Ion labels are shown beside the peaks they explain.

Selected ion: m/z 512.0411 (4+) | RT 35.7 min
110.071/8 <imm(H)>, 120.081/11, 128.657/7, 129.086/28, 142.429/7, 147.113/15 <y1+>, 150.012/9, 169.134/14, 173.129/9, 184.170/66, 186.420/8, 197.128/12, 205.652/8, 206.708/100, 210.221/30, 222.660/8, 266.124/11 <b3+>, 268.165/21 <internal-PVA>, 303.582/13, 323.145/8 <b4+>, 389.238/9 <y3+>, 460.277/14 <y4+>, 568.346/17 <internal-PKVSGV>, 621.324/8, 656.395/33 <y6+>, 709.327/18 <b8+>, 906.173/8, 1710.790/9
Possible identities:
- AGHGGTLDPKVSGVLPVALEK, probability 90%
Elemental formula: C91H153N25O28; Calculated monoisotopic mass: 2044.1317 Da; Mass error: +1.8 ppm; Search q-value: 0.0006; Protein match: Probable tRNA pseudouridine synthase B (truB, Q7LWY0); Residues: 75-95; Taxon: Pyrococcus furiosus; Observed mass: 2044.135 Da; Residues whose order the peaks leave open: A1-H3, G5-D8, P9-L15, P16-V17, L19-E20

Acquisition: Organism: Pyrococcus furiosus. The sample: strain: HisOnly; material: His-tag affinity eluate from cell lysate; genotype: plasmid expressing 6xHis-tag only; treatment: pulldown bait: His-tag only (control); time: 12 hours growth; medium: half-strength SME with yeast extract, peptone, pyruvate; setting: 95 °C, anaerobic. The digest was prepared with trypsin. Instrument for these spectra: Q Exactive HF.